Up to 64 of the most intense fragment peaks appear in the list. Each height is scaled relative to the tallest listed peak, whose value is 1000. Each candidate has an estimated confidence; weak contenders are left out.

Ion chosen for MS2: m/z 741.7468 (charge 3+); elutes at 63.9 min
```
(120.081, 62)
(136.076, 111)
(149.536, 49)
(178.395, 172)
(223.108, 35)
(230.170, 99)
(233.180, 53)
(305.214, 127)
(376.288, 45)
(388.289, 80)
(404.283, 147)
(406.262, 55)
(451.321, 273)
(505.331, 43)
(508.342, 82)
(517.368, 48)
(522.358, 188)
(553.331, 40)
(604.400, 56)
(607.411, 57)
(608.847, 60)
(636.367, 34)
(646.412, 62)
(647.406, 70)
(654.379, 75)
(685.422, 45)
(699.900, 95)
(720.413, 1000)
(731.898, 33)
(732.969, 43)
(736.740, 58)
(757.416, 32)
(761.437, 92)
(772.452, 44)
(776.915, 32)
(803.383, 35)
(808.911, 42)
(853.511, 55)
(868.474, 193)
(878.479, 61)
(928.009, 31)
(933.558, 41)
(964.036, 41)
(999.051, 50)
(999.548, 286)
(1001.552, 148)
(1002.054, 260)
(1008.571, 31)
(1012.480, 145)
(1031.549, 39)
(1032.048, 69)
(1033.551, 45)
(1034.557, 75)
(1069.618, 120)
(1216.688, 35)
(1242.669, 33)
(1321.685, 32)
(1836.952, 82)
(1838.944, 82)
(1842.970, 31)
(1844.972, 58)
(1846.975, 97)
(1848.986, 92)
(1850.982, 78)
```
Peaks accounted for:
| m/z | ion |
|---|---|
| 120.081 | imm(F) |
| 305.214 | tag ion |
| 376.288 | a1 |
| 404.283 | b1 |
| 451.321 | y1 |
| 508.342 | y2 |
| 517.368 | b2 |
| 607.411 | y3 |
| 608.847 | y8++ |
| 646.412 | b3 |
| 699.900 | y10-CH4SO++ |
| 720.413 | p-CH4SO+++ |
| 731.898 | y10++ |
| 761.437 | b4 |
| 853.511 | y5-H2O |
| 1069.618 | y7 |
| 1216.688 | y8 |
Ranked matches: {"[+304.2071]-VLEDM[+15.9949]VFPTEIVGK[+304.2071] with a sodium ion in place of a proton (+21.982 Da) (unlocalised)": "90%"}
Source protein: Small ribosomal subunit protein eS7B (RPS7B, P48164) | Position in protein: 125-138 | Organism: Saccharomyces cerevisiae

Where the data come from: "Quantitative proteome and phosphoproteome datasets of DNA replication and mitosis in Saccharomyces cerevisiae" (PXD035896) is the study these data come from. Species of origin: Saccharomyces cerevisiae. Experimental condition: strain: W303; material: cells; genotype: wild type; medium: YEPD (yeast extract, peptone, glucose); method: TMT isobaric labelling. Enzymatic digestion was performed using trypsin. Ion dissociation was performed by HCD.